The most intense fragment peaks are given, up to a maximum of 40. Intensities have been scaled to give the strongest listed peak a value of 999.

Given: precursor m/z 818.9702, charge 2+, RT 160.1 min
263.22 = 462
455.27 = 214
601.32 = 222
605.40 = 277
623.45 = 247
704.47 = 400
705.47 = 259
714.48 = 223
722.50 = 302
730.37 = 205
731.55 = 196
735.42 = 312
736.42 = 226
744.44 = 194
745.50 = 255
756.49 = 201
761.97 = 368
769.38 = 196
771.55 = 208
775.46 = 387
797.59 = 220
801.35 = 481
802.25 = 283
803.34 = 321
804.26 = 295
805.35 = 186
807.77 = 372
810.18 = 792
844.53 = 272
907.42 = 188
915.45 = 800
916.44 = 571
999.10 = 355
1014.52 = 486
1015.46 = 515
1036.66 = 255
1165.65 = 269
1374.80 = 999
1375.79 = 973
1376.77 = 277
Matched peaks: 263.22 is y2, 601.32 is y5, 605.40 is b6-H2O, 623.45 is b6, 704.47 is b7-H2O, 722.50 is b7, 730.37 is y6, 775.46 is b8-H2O, 810.18 is prec-H2O(2+), 844.53 is y7, 907.42 is b9, 915.45 is y8, 916.44 is y8 13C, 1014.52 is y9, 1036.66 is b10, 1374.80 is b13, 1375.79 is b13 13C
Putative peptide: SLPVIIVANEPLQPF
Confidence in the match: 90%
Precursor error: +1.4 ppm | Bond coverage: 6 of 14 | Organism: Homo sapiens | Measured neutral mass: 1635.926 Da | Peptide ends: one end was not made by the enzyme

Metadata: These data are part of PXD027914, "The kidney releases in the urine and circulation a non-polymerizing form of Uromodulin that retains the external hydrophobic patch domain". Species sampled: Homo sapiens. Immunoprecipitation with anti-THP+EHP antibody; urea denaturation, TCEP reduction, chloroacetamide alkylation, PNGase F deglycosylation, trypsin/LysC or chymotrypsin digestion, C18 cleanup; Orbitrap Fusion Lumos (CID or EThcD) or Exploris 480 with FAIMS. The sample: method: Orbitrap Fusion Lumos, chymotrypsin digest, CID. Peptides were generated by digestion with chymotrypsin. How were the ions fragmented? By CID. Fragment masses are of low resolution, good to about 0.5 m/z.